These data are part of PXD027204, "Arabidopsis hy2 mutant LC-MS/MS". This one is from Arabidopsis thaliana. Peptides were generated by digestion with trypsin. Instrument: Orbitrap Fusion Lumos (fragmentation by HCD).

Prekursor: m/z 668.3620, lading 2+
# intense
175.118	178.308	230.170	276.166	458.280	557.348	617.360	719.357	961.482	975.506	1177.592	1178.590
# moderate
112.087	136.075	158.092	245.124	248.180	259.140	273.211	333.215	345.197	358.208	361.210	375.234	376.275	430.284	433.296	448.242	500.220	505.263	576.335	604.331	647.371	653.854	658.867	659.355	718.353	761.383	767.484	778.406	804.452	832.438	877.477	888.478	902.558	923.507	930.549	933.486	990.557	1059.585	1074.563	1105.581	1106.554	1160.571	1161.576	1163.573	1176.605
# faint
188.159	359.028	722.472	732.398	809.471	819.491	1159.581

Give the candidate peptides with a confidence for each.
{"[+229.1629]-MSGVDLELSR": "confident"}

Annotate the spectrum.
112.087,imm. R-17
158.092,y1-17
175.118,y1
230.170,intact tag
245.124,y2-17
333.215,a1
358.208,y3-17
361.210,b1
375.234,y3
448.242,b2
505.263,b3
576.335,a4
604.331,b4
617.360,y5
659.355,p-18^2
719.357,b5
804.452,a6
832.438,b6
888.478,y8
933.486,a7
961.482,b7
975.506,y9
1074.563,b8
Probable second peptide in the scan: [+229.1629]-DIVPLYETR, charge 2, m/z 667.88; its peaks: y2 276.166, b2 458.280, b3 557.348, b5 767.484, y6 778.406, y7 877.477, b6 930.549, y8 990.557, b7 1059.585